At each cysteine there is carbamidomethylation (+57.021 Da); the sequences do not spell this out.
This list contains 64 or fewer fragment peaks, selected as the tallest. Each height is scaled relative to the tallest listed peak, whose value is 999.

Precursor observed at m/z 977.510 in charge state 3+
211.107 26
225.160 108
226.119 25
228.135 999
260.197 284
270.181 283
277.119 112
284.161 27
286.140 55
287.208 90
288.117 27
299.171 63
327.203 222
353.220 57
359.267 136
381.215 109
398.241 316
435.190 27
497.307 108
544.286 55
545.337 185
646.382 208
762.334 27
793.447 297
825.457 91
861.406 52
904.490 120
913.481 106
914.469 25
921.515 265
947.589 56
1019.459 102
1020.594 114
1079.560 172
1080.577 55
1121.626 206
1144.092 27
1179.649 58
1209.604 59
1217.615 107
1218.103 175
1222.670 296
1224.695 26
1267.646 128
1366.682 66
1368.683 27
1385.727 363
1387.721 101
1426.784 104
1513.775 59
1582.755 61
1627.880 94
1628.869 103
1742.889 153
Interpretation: AVVQVFEGTSGIDNKYTTVQFTGEVLK
Conf.: near certain
Molecular formula: C132H208N32O43 | Theoretical neutral mass: 2929.5073 Da | Bond coverage: 16 of 26 | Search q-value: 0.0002
Ion assignments: 228.135 -> internal-VQ, 260.197 -> y2, 270.181 -> b3, 277.119 -> internal-FE, 286.140 -> internal-GID, 288.117 -> internal-EGT, 327.203 -> internal-VVQ, 359.267 -> y3, 381.215 -> b4-NH3, 398.241 -> b4, 435.190 -> internal-FEGT, 497.307 -> b5, 545.337 -> y5, 646.382 -> y6, 793.447 -> y7, 904.490 -> y8-NH3, 913.481 -> b9-H2O, 914.469 -> b9-NH3, 921.515 -> y8, 1079.560 -> y20(2+), 1121.626 -> y10, 1144.092 -> y21(2+), 1217.615 -> y22(2+), 1222.670 -> y11, 1368.683 -> y12-NH3, 1385.727 -> y12, 1627.880 -> y14, 1628.869 -> y14 isotope, 1742.889 -> y15

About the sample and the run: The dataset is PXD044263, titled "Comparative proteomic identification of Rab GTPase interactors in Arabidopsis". The sample under study is from Arabidopsis thaliana. Conditions of this sample: strain: Col-0; material: roots; treatment: naphthyl acetic acid; dose: 5 µM; time: 3 days after treatment (17 days growth); medium: 0.3x Murashige and Skoog, 1% sucrose, liquid; extract: anti-GFP co-immunoprecipitation of crosslinked microsomes. Cleaved with trypsin. The measurements were made on Q Exactive.